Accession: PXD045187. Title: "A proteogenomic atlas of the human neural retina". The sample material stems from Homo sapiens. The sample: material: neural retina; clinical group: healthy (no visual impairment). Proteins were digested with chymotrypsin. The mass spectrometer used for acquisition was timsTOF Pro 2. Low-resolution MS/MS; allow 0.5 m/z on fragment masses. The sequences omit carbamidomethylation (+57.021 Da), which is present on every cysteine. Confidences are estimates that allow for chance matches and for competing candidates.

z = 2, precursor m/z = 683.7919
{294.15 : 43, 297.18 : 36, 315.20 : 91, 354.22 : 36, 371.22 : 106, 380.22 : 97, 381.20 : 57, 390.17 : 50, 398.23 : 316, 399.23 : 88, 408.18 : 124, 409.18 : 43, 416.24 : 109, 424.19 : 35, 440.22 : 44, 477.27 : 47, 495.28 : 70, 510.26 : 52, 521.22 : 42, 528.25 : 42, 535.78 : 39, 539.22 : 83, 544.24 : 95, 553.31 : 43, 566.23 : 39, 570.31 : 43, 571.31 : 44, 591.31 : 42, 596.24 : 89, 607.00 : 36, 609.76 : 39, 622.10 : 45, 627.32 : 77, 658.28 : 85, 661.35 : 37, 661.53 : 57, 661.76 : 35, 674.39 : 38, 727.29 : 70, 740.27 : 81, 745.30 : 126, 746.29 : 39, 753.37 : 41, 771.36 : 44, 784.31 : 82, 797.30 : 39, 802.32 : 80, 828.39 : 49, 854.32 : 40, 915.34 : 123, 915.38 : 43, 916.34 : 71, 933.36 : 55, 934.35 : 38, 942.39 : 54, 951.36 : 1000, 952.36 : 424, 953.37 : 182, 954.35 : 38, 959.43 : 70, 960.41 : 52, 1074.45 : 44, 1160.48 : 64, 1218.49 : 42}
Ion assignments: 294.15 y3, 297.18 b3-H2O, 315.20 b3, 390.17 y5-H2O, 398.23 b4-H2O, 408.18 y5, 409.18 y5 13C, 416.24 b4, 495.28 b5-H2O, 521.22 y6-H2O, 539.22 y6, 553.31 b6-NH3, 570.31 b6, 596.24 y7, 627.32 b7, 740.27 y9, 753.37 b9-H2O, 771.36 b9, 797.30 y10, 828.39 b10, 854.32 y11, 933.36 y12-H2O, 934.35 y12-H2O 13C, 942.39 b11-NH3, 951.36 y12, 952.36 y12 13C, 959.43 b11, 960.41 b11 13C, 1160.48 b14
Call: LNSTPGGGSGMGGSGM [near certain]
Calculated monoisotopic mass: 1365.5653 Da; Mass error: +2.9 ppm; Taxon: Homo sapiens; Precursor neutral mass: 1365.569 Da; Specificity: one end was not made by the enzyme; Order taken from the database: L1-S3, G8-S9, G15-M16